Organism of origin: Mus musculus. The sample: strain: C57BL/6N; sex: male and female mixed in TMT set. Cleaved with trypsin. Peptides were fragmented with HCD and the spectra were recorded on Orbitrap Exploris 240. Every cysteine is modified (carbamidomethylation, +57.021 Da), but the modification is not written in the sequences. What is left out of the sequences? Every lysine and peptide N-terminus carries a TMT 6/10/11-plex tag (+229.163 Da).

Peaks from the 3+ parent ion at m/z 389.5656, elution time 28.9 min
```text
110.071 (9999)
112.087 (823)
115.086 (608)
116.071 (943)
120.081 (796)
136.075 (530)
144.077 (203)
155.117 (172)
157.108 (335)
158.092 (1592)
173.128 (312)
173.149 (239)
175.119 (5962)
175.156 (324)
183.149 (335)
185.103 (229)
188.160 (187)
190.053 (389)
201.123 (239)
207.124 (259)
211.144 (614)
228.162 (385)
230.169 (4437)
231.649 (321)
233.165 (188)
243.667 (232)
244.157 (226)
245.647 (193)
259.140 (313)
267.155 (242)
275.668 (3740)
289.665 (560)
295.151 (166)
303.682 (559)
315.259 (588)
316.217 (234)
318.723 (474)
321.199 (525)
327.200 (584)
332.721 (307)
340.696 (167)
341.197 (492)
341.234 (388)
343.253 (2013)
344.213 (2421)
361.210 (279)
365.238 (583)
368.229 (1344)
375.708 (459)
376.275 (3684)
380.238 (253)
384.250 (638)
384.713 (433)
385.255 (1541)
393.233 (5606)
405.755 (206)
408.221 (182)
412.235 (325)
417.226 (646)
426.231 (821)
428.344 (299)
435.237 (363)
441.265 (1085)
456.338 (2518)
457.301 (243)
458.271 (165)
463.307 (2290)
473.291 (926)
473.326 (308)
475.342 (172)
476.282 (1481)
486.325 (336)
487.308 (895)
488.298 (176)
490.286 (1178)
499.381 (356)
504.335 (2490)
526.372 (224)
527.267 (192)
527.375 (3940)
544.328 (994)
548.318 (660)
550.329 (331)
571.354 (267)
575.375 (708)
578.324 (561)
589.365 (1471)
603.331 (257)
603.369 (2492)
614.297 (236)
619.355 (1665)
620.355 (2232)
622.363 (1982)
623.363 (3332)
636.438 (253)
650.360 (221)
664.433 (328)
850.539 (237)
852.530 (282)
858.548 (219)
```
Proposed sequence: NPHLSLTR
Assignment confidence: probable, 90%
Chemical formula: C48[13C]4H88N15[15N]O14
Theoretical neutral mass: 1165.6770 Da
Precursor mass error: -1.8 ppm
Cleavages seen: 5 of 7
Precursor neutral mass: 1165.675 Da
Explained peaks: 110.07 is immonium H, 175.12 is y1, 230.17 is cleaved tag, 344.21 is b1, 158.09 is y1-NH3, 476.28 is y4, 589.37 is y5, 441.27 is b2, 112.09 is immonium R-NH3, 548.32 is int PHLSL, 578.32 is b3, 289.67 is b3^2, 435.24 is int PHLS, 157.11 is y1-H2O, 550.33 is a3, 259.14 is y2-NH3, 571.35 is y5-H2O, 316.22 is a1, 458.27 is y4-H2O